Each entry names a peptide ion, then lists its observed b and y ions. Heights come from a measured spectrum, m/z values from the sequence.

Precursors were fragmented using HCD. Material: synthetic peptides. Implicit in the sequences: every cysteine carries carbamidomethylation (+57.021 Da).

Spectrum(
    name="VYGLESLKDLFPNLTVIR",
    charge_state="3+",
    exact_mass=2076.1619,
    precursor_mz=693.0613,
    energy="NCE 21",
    mzs=[175.119,263.139,288.203,320.160,387.271,406.753,433.245,480.287,488.319,503.266,559.808,562.287,601.403,633.342,658.390,681.869,714.932,715.446,738.890,758.448,762.403,795.432,812.499,822.970,879.512,908.022,959.567,989.554,1005.525,1118.609,1265.678],
    intensities=[10,150,10,70,20,1000,40,110,90,20,50,30,40,100,30,10,20,70,20,80,30,30,500,170,40,460,40,60,20,110,180],
    label=["y1","b2","y2","b3","y3","y7^2","b4","y8^2","y4","b9^2","b10^2","b5","y5","b11^2","y11^2","b12^2","y12^2","y6","b13^2","y13^2","b7","b14^2","y7","y14^2","y15^2","y16^2","y8","y17^2","b9","b10","b11"]
)

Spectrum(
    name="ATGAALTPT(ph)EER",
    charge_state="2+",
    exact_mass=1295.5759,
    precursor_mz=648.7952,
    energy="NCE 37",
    mzs=[173.092,175.119,230.114,301.151,304.162,372.188,433.204,812.319,925.403,996.440],
    intensities=[450,1000,750,800,840,310,570,480,350,300],
    label=["b2","y1","b3","b4","y2","b5","y3","y6","y7","y8"]
)

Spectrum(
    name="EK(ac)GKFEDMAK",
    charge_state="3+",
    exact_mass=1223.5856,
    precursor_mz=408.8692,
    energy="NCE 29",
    mzs=[147.113,218.150,300.155,349.190,370.668,434.715,463.226,464.217,485.272,548.279,593.260,740.328,876.410,925.445],
    intensities=[570,550,50,510,70,130,800,720,10,160,490,1000,20,10],
    label=["y1","y2","b2","y3","y6^2","y7^2","y8^2","y4","b4","y9^2","y5","y6","b7","y8"]
)

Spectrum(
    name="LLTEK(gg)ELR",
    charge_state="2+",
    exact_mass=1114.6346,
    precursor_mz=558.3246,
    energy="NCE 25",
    mzs=[175.119,227.175,288.203,328.223,394.717,417.246,445.241,457.266,501.783,659.383,699.404,788.426,828.446,889.474,941.530,1002.558],
    intensities=[70,310,90,50,20,70,550,20,210,150,30,160,50,1000,40,70],
    label=["y1","b2","y2","b3","y5^2","y3","y6^2","b4","y7^2","y4","b5","y5","b6","y6","b7","y7"]
)

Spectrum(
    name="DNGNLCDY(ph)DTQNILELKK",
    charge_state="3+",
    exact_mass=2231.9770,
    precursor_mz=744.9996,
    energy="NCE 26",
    mzs=[147.113,230.077,275.208,287.099,401.142,514.226,517.334,543.830,630.419,722.858,780.371,857.545,860.387,916.929,973.950,1002.461],
    intensities=[90,160,60,60,40,60,100,40,230,160,420,130,1000,480,210,540],
    label=["y1","b2","y2","b3","b4","b5","y4","y9^2","y5","y11^2","y12^2","y7","y13^2","y14^2","y15^2","y16^2"]
)

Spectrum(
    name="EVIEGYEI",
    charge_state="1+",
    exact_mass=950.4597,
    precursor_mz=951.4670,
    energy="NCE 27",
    mzs=[229.118,261.145,342.202,471.245,528.266,610.272,691.330],
    intensities=[1000,511,580,466,636,420,841],
    label=["b2","y2","b3","b4","b5","y5","b6"]
)

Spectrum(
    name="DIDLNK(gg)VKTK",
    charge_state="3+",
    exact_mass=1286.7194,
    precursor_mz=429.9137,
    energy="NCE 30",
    mzs=[147.113,229.118,248.160,344.145,359.235,376.255,416.256,472.798,475.324,530.311,586.854,717.462,831.505],
    intensities=[150,240,260,60,30,150,220,270,200,1000,40,170,290],
    label=["y1","b2","y2","b3","y5^2","y3","y6^2","y7^2","y4","y8^2","y9^2","y5","y6"]
)